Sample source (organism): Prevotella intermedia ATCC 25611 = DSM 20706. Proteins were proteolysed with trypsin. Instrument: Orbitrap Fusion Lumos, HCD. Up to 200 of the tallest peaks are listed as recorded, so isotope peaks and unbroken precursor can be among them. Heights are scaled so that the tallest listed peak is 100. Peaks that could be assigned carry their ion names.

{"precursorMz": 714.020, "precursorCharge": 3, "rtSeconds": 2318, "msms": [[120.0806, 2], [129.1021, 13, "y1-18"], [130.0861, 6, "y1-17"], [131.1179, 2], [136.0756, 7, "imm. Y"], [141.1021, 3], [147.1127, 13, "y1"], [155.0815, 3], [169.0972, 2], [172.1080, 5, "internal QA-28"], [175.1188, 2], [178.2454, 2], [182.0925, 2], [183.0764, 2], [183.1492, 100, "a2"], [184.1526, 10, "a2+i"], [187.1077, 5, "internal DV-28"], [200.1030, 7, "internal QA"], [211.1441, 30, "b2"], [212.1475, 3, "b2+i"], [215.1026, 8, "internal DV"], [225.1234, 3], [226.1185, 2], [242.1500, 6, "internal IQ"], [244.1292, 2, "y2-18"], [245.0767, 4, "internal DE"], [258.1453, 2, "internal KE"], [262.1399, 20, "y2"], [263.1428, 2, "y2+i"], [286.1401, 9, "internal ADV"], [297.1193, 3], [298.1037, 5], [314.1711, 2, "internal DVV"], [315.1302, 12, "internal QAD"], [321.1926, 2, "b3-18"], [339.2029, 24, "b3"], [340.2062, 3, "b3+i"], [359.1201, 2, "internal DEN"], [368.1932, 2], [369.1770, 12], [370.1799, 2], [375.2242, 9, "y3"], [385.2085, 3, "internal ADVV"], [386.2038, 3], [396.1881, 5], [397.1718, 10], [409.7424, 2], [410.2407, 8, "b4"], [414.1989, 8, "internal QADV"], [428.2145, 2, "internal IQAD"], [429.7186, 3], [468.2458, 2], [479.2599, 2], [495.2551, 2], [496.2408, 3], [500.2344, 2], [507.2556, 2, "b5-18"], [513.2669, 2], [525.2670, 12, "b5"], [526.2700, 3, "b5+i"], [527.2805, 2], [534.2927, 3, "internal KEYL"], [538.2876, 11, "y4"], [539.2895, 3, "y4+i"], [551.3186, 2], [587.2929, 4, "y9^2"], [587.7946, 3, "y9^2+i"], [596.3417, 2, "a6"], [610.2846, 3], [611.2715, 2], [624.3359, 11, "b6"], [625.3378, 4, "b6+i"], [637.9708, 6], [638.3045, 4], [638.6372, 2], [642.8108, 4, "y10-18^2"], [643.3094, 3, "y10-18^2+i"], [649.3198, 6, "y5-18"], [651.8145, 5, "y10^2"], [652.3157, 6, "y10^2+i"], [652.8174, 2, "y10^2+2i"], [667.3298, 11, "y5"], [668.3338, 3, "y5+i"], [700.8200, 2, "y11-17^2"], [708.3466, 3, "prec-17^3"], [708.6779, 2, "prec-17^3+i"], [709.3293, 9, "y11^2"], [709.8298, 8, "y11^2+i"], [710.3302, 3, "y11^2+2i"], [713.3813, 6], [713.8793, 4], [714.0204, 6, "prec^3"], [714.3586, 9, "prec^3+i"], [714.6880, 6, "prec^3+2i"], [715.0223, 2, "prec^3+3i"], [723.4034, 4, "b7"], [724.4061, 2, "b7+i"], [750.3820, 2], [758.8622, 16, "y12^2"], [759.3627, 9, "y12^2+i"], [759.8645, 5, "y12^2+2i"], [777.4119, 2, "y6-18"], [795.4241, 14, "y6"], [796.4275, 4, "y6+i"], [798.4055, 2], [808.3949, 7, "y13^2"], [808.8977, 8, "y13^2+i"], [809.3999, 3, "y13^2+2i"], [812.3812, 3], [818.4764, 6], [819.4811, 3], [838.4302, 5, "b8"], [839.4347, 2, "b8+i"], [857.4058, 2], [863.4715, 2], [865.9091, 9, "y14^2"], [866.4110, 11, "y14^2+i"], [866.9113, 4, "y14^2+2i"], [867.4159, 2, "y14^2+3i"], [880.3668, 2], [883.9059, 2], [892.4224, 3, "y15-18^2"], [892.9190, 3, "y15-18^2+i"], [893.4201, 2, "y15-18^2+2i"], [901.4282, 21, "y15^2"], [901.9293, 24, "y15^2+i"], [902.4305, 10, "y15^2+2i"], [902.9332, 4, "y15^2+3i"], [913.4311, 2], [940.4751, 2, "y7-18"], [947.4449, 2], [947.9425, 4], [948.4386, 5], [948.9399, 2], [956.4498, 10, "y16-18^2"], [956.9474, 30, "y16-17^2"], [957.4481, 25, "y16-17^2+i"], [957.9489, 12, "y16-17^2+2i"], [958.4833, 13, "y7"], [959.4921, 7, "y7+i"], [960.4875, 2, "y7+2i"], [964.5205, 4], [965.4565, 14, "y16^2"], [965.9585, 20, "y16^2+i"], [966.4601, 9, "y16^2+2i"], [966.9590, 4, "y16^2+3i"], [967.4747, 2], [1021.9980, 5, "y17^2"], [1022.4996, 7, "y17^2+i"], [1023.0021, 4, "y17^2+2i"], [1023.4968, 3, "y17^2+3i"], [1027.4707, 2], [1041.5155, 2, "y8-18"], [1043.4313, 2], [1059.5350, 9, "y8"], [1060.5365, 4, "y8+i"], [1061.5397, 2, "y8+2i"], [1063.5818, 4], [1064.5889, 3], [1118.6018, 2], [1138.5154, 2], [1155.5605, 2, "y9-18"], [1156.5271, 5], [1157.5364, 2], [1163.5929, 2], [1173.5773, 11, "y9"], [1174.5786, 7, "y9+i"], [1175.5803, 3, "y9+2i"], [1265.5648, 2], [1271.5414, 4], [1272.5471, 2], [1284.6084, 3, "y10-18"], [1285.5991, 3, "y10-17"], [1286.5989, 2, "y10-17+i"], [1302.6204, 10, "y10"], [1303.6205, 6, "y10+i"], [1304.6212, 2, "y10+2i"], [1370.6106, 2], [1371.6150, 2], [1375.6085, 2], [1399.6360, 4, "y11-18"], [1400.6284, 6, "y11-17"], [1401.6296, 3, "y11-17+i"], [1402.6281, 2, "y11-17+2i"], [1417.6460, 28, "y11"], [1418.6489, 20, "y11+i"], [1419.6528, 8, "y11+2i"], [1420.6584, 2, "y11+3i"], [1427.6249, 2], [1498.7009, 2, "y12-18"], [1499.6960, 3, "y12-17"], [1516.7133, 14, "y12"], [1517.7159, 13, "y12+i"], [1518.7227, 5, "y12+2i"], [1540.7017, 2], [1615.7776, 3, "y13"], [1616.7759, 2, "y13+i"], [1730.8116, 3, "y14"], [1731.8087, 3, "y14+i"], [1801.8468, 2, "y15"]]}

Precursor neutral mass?
A neutral mass of 2139.038 Da follows from (m/z − 1.00728) × 3.

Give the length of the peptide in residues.
A total of 18 residues.

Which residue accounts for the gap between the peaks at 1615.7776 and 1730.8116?
The interval measures 115.0340 and matches aspartate (D), residue mass 115.0269.

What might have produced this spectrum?
PIQADVVDENTYKEYLDK [confident]

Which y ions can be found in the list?
y1, y2, y3, y4, y5, y6, y7, y8, y9, y10, y11, y12, y13, y14, y15, y16 and y17.